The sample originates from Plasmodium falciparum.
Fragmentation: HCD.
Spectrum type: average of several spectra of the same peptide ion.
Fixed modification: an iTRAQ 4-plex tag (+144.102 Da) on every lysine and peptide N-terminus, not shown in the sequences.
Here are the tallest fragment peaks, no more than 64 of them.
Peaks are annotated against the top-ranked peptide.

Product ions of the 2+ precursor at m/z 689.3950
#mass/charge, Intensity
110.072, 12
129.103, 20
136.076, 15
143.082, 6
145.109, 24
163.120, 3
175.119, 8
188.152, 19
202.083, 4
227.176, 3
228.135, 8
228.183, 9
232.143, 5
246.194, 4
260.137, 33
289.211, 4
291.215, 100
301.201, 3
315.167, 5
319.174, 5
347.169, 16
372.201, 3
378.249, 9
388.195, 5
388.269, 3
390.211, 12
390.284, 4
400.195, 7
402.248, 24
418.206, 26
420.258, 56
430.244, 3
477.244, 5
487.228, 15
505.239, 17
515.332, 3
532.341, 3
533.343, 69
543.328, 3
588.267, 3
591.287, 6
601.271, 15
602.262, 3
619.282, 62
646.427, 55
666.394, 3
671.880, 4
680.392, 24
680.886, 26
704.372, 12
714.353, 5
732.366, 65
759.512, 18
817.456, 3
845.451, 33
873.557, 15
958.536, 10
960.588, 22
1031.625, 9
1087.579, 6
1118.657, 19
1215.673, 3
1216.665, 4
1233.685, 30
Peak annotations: tag ion = 145.109; SN internal = 202.083; LL internal = 227.176; NL internal = 228.135; a1 = 232.143; b1 = 260.137; y1 = 291.215; SNL internal = 315.167; a2 = 319.174; b2 = 347.169; a3 = 390.211; b3-18 = 400.195; y2-18 = 402.248; b3 = 418.206; y2 = 420.258; a4 = 477.244; b4-18 = 487.228; b4 = 505.239; y3-18 = 515.332; y3 = 533.343; a5 = 591.287; b5-18 = 601.271; b5 = 619.282; y4 = 646.427; precursor-18^2 = 680.392; precursor-17^2 = 680.886; a6 = 704.372; b6-18 = 714.353; b6 = 732.366; y5 = 759.512; a7 = 817.456; b7 = 845.451; y6 = 873.557; b8 = 958.536; y7 = 960.588; y8 = 1031.625; b9 = 1087.579; y9 = 1118.657
Assignment: DSASNLLLEK
Reliability: 99%
Chemical formula: C54[13C]6H104N14[15N]2O20; Theoretical neutral mass: 1376.7755 Da; Share of listed intensity explained: 82%; Cleavages seen: 9 of 9